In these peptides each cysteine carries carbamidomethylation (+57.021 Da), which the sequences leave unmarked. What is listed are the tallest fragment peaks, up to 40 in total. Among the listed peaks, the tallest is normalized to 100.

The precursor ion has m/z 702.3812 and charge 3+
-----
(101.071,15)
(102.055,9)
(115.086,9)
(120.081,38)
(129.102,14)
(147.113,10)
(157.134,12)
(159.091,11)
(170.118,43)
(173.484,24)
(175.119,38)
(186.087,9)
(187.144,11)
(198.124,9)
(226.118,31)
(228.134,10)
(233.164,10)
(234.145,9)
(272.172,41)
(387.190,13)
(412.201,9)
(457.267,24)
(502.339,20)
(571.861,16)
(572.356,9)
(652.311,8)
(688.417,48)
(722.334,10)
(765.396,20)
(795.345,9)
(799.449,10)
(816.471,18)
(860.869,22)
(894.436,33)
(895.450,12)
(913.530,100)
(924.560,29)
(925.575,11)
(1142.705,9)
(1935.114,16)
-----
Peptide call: KDNFFIELGQPQWLK(hib)R (0.90)
PTMs: hydroxyisobutyrylation on K15
Chemical formula: C99H149N25O26
Mass error: +5.3 ppm
Explained intensity: 55%
Bond coverage: 8 of 15
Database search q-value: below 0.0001
Precursor neutral mass: 2104.122 Da
Peak labels: 101.071 imm. Q; 102.055 imm. E; 120.081 imm. F; 159.091 imm. W; 175.119 y1; 186.087 int. GQ; 226.118 b2-18; 412.201 int. PQW; 457.267 y6^2; 502.339 y3; 652.311 b5; 688.417 y4; 765.396 b6; 799.449 y5-17; 816.471 y5; 894.436 b7; 913.530 y6

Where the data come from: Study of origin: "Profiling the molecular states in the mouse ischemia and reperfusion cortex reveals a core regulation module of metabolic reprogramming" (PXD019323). The biological material was derived from Mus musculus. The peptides come from proteins digested with trypsin. The measurements used Q Exactive Plus as the mass spectrometer and HCD for fragmentation.